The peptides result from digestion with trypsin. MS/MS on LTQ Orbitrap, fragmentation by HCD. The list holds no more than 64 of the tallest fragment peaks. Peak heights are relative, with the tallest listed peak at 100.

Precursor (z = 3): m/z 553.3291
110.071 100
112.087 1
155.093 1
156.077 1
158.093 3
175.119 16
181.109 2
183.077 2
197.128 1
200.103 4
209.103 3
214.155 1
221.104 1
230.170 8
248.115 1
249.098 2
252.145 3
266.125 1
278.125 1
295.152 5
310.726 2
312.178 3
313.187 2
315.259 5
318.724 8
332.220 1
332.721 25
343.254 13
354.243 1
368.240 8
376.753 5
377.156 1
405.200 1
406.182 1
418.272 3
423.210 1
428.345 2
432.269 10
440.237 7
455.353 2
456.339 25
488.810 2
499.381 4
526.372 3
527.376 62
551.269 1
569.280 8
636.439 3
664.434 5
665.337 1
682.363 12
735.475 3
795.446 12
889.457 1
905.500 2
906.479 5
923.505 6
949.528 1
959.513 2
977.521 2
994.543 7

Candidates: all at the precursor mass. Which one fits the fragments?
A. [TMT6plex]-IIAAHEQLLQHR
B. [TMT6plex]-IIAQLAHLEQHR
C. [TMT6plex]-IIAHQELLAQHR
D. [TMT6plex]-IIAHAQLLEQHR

Which one? D, [TMT6plex]-IIAHAQLLEQHR. Matching b and y ions: 9 for A, 9 for B, 9 for C and 17 for D.

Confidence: very high
Fragment matches:
  110.071 Imm-H
  112.087 Imm-R-NH3
  158.093 y(1)-NH3
  175.119 y(1)
  181.109 internal AH-CO
  200.103 internal AQ
  209.103 internal AH
  230.170 intact tag
  266.125 internal QH
  295.152 y(2)-NH3
  312.178 y(2)
  313.187 internal AQL
  315.259 a(1)
  332.721 b(4)^2
  343.254 b(1)
  368.240 b(5)^2
  423.210 y(3)-NH3
  428.345 a(2)
  432.269 b(6)^2
  440.237 y(3)
  456.339 b(2)
  488.810 b(7)^2
  499.381 a(3)
  527.376 b(3)
  551.269 y(4)-H2O
  569.280 y(4)
  636.439 a(4)
  664.434 b(4)
  665.337 y(5)-NH3
  682.363 y(5)
  735.475 b(5)
  795.446 y(6)
  905.500 y(7)-H2O
  906.479 y(7)-NH3
  923.505 y(7)
  977.521 y(8)-NH3
  994.543 y(8)